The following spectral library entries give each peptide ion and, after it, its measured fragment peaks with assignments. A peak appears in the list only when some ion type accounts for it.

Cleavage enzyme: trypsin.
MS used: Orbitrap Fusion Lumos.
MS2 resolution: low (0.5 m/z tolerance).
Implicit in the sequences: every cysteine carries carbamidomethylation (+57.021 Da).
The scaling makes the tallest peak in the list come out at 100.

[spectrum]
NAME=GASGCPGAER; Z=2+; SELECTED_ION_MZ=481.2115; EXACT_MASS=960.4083
# m/e	RelativeIntensity	Annotation
101.08	4	a2
129.15	11	b2
175.11	5	y1
216.07	5	b3
255.07	10	b4-H2O
265.23	3	y5^2
345.14	4	y6^2
432.15	8	y4
529.25	100	y5
689.35	6	y6
746.29	17	y7
833.27	19	y8
Match probability: 99%

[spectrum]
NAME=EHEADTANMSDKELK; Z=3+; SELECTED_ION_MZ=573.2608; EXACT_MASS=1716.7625
# m/e	RelativeIntensity	Annotation
104.07	28	M immonium
110.03	20	H immonium
129.13	64	y1-H2O
147.11	53	y1
234.18	100	b4^2
249.14	62	b2-H2O
260.15	78	y2
267.12	74	b2
371.24	20	y3-H2O
378.15	30	b3-H2O or b7^2
449.15	24	b4-H2O
564.19	45	b5-H2O
582.06	23	b5
665.20	43	b12^2 or b6-H2O
683.18	21	b6
719.31	81	y6
736.21	20	b7-H2O
850.32	48	y7 or b8-H2O
Match probability: 99%

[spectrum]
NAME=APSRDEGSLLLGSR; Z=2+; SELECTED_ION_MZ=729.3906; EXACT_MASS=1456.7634
# m/e	RelativeIntensity	Annotation
141.12	8	a2
169.23	10	b2
175.19	21	y1
245.10	10	y2-NH3
302.07	12	y3-NH3
319.19	28	y3
412.17	11	b4
415.22	11	y4-NH3
432.14	20	y4
527.32	15	b5
545.31	16	y5
656.40	16	b6
720.56	100	precursor-H2O^2
802.39	32	y8
913.41	21	b9
931.36	14	y9
Match probability: 99%